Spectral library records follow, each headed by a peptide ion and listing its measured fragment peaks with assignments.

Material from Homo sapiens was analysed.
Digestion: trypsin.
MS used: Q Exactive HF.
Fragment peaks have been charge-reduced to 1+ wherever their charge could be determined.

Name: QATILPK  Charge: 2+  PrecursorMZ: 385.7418
101.0714 7 a(1)
101.1077 4 imm K
110.0716 5
113.0600 3
116.0708 3
120.0810 10
123.0806 8
127.0868 3
129.1023 24 y(1)-H2O
130.0863 10 y(1)-NH3
131.0703 5
133.0859 7
139.0753 3
147.1127 30 y(1)
153.0909 3
154.0974 8
155.0814 19
155.1066 5
158.0926 3
169.1336 4
172.1078 7 a(2)
175.1188 20
182.0923 7 b(2)-H2O
183.0764 7 b(2)-NH3
183.1492 6 internal-LP-CO
187.1440 14 internal-TI-CO
199.1803 5
200.1031 4 b(2)
201.1232 7
207.1129 3
211.1438 7 internal-LP
215.1390 6 internal-TI
215.4211 5
215.4274 3
226.1548 23 y(2)-H2O
228.1343 3
237.9920 5
244.1654 100 y(2)
256.0029 4
268.1658 3
283.1396 8 b(3)-H2O
284.1277 7 b(3)-NH3
328.0263 11
351.2015 27
357.2493 45 y(3)
368.1984 7
368.2292 7
369.2128 15
379.1970 6
396.2237 28 b(4)-H2O
397.2094 7 b(4)-NH3
470.3336 6 y(4)
481.3126 6
500.3554 10
509.3080 33 b(5)-H2O
537.2783 3
544.3222 10
571.3812 14 y(5)
642.4189 3 y(6)
654.4666 4
655.3575 4
672.3846 4
752.4658 73
769.5029 53
Conf.: very strong, 99%

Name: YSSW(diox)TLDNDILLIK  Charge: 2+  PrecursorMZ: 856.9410
105.0662 7
120.0809 16
129.1024 24 y(1)-H2O
130.0863 29 y(1)-NH3
136.0757 97 imm Y
147.1128 60 y(1)
174.0550 21
175.1190 7
178.0860 7
183.1492 9
191.0818 6
192.0978 7
199.1805 9 internal-IL-CO
202.0497 9
205.0975 8
223.1077 54 a(2)
227.1751 11 internal-IL
229.1180 9 internal-LD
233.0918 19 b(2)-H2O
243.1334 8
246.1560 17
251.1026 42 b(2)
260.1968 59 y(2)
275.1022 7
300.1553 7
306.1082 17 internal-SW(diox)
320.1240 31 b(3)-H2O
326.1707 15
345.1035 7 internal-DND
356.2177 6
358.1605 18
373.2808 42 y(3)
389.1451 17 internal-SW(diox)T-H2O
407.1556 14 internal-SW(diox)T
413.2393 28
458.1884 12 internal-LDND
471.2458 12
476.1795 8
486.3653 33 y(4)
494.1881 9 internal-SSW(diox)T
498.3277 7
524.2714 7
526.3240 7
542.2826 35
556.2040 10 b(4)
571.2737 6
584.3289 9
599.4480 21 y(5)
637.3562 7
655.3669 54
657.2534 6 b(5)
705.3460 9
714.4771 9 y(6)
793.4118 7
797.4406 8
828.5194 36 y(7)
943.5470 100 y(8)
1056.6302 82 y(9)
1114.4327 9 b(9)
1157.6794 86 y(10)
1358.7206 10 y(11)-NH3
1366.7006 14
1375.7408 16 y(11)
1462.7777 37 y(12)
Conf.: strong, 90%